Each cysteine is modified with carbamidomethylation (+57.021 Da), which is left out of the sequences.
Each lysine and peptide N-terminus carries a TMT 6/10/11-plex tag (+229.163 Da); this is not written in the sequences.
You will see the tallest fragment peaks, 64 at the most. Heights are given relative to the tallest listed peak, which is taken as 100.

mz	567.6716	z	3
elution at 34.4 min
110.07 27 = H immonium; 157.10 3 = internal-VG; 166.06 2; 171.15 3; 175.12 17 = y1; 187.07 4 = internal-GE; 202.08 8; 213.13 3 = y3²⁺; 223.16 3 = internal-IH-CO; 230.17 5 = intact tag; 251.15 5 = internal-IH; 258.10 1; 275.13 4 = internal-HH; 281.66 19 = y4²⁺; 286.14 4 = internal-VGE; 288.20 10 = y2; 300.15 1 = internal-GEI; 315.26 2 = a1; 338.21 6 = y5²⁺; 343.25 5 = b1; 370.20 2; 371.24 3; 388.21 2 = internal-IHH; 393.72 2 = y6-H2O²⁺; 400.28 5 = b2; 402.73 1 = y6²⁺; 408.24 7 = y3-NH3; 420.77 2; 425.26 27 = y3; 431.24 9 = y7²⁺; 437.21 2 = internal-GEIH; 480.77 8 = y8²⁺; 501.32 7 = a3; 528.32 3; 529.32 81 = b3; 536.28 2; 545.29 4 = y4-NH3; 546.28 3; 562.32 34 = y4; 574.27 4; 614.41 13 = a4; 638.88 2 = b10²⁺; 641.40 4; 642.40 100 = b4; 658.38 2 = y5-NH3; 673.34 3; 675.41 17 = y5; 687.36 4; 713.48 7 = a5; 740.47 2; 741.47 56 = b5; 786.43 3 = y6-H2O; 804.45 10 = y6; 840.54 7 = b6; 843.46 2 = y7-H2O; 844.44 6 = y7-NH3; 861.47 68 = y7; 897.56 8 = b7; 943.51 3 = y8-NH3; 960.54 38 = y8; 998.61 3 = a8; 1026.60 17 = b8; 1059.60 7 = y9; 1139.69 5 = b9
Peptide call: IGEIVVGEIHHIR [99%]
Formula: C74[13C]4H130N21[15N]O20 | Mass error: -0.4 ppm | Matched intensity: 94% | Bond coverage: 12 of 12 | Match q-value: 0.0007 | Neutral mass: 1699.993 Da

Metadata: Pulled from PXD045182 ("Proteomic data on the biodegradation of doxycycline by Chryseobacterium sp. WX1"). The sample analysed here came from Chryseobacterium sp. P567. Recorded for this sample: strain: WX1; material: cells; time: 24 h; medium: doxycycline degradation medium. The proteins were cleaved with trypsin. Note that the data were acquired on Orbitrap Exploris 480 with HCD fragmentation.